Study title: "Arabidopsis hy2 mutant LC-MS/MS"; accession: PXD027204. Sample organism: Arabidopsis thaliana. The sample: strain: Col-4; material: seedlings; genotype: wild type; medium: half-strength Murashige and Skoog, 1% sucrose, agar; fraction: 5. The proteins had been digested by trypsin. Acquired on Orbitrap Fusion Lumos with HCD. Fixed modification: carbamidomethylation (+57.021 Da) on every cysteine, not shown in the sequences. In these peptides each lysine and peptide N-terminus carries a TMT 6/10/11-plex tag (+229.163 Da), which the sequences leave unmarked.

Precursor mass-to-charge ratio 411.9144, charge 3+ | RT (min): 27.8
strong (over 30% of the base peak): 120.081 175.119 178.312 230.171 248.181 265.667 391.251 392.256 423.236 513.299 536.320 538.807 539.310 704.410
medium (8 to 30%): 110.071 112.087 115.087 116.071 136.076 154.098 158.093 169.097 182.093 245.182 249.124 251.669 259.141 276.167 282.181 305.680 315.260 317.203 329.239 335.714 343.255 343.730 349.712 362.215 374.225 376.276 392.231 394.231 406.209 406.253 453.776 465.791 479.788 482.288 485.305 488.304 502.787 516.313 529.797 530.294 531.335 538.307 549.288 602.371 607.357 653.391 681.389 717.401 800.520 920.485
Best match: SGRPAIFTR
Estimated confidence: 99%
Theoretical neutral mass: 1232.7192 Da | Source protein: At5g57040 (GLXI-LIKE, Q9LTR8) | Protein positions: 177-185 | Organism: Arabidopsis thaliana | Residues whose order the peaks leave open: none
Explained peaks: 175.119 y1; 276.167 y2; 423.236 y3; 536.320 y4; 607.357 y5; 704.410 y6; 317.203 b1; 374.225 b2; 265.667 b3^2; 349.712 b5^2; 406.253 b6^2; 479.788 b7^2; 158.093 y1-NH3; 259.141 y2-NH3; 406.209 y3-NH3; 513.299 b3-NH3; 305.680 b4-NH3^2; 681.389 b5-NH3; 282.181 internal-PAI; 530.294 internal-PAIFT; 112.087 immonium R-NH3; 120.081 immonium F; 230.171 tag ion